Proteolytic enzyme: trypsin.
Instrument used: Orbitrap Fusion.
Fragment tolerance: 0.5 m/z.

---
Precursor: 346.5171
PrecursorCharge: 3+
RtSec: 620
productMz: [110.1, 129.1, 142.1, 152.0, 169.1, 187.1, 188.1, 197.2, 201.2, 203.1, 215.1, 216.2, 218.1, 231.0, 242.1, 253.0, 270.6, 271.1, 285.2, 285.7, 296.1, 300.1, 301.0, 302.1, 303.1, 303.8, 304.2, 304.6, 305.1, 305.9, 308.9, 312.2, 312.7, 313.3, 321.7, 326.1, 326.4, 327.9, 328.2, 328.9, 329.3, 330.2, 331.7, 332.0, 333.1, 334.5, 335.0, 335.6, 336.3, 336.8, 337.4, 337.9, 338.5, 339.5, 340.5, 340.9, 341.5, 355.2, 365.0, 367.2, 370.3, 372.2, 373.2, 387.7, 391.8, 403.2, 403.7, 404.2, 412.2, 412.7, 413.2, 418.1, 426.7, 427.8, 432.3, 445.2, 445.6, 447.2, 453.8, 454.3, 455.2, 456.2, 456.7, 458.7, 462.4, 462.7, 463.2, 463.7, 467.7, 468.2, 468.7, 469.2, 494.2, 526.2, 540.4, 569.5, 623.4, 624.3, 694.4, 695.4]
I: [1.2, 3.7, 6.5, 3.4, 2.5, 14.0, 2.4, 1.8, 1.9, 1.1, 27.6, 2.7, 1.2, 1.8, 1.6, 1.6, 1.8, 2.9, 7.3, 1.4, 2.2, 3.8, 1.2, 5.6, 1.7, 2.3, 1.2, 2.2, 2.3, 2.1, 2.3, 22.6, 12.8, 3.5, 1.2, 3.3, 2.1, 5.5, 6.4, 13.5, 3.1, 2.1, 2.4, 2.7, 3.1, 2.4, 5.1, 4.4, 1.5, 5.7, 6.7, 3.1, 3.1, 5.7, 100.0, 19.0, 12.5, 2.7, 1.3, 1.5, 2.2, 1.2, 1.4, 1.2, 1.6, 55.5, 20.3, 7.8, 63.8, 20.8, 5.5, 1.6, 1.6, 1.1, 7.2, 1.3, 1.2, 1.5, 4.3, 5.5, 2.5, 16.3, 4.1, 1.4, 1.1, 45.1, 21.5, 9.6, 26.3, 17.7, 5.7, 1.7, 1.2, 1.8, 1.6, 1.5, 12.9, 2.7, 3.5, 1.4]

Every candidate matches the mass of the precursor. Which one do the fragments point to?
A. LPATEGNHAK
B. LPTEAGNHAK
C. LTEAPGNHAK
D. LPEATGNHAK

Option C.

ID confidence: almost certain
Peak annotations: 187.1 a2, 215.1 b2, 312.2 y6++, 340.5 parent-H2O+++, 355.2 y3, 403.2 y8-H2O++, 412.2 y8++, 462.7 y9++, 623.4 y6, 624.3 y6 M+1, 694.4 y7, 695.4 y7 M+1